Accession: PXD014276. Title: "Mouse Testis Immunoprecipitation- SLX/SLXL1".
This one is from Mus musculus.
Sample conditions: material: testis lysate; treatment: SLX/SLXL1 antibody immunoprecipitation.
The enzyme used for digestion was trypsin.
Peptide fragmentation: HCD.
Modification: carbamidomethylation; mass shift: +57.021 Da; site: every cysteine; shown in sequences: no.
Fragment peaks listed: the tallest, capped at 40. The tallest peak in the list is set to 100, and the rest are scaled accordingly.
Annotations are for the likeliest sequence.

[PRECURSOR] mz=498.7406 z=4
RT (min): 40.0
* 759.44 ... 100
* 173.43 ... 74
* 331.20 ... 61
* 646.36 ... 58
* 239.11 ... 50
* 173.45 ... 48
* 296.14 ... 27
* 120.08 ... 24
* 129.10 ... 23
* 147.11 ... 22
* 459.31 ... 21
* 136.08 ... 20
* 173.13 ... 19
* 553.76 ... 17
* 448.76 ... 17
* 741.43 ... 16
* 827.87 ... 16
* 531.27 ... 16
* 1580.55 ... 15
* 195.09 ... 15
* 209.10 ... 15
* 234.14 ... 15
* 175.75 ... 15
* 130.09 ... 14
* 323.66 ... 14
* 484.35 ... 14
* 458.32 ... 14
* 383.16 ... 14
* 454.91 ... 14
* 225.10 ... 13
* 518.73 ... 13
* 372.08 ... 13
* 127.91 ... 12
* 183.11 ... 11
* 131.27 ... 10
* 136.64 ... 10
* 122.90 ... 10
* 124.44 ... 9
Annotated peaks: 120.08 [immonium F]; 129.10 [y1-H2O]; 130.09 [y1-NH3]; 147.11 [y1]; 173.13 [a2]; 183.11 [b2-H2O]; 234.14 [y2]; 296.14 [SAH internal]; 331.20 [y3]; 531.27 [y5]; 553.76 [y10++]
Proposed peptide: LSAHSPGHVSGHFM[Oxidation]AEPSK
P(correct): 90%
Modifications: oxidation on M14; Molecular formula: C86H130N26O27S; Calculated monoisotopic mass: 1990.9319 Da; Mass error: +0.7 ppm; Intensity explained: 28%; From protein: Tudor domain-containing protein 6 (Tdrd6, P61407); Measured neutral mass: 1990.933 Da